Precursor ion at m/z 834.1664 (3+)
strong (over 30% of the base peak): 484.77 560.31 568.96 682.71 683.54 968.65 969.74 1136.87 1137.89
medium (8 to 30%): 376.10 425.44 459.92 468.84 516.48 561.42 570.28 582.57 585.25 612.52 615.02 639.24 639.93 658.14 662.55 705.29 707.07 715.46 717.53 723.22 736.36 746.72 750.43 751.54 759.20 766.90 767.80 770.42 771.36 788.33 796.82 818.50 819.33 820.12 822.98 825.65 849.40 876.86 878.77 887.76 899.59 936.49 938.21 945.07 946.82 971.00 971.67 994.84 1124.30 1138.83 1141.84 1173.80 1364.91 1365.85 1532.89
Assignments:
* 376.10 = y1
* 560.31 = y3
* 770.42 = y5
* 968.65 = y7
* 484.77 = y7 2+
* 1136.87 = y9
* 568.96 = y9 2+
* 612.52 = y10 2+
* 750.43 = b6
* 849.40 = b7
* 936.49 = b8
* 639.24 = b11 2+
* 1364.91 = b12
* 682.71 = b12 2+
* 1532.89 = b14
* 766.90 = b14 2+
* 971.00 = b18 2+
* 561.42 = y3 13C
* 969.74 = y7 13C
* 1137.89 = y9 13C
* 1365.85 = b12 13C
Candidate sequences:
1. [+229.1629]-AAPPLAVSLDLSPAPTPIPSK[+229.1629] (0.99)
Mods: a TMT 6/10/11-plex tag on the N-terminus and a TMT 6/10/11-plex tag on K21
Molecular formula: C110[13C]8H196N24[15N]2O32
Error: +2.2 ppm
Matched intensity: 49%
Bond coverage: 9 of 20
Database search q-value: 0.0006
From protein: UAA transporter family (PAPYR_824, A0ABQ8UZJ9)
Neutral mass: 2499.477 Da
Residues the ladder does not order: A1-A6, L9-L11, P13-A14, P15-T16, P17-I18, P19-S20

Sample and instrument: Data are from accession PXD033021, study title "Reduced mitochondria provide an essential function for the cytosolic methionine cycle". Material from Paratrimastix pyriformis was analysed. Digestion was done with trypsin. For these measurements the instrument was Orbitrap Fusion and fragmentation was done by CID. The fragment scans are low resolution (about ±0.5 m/z).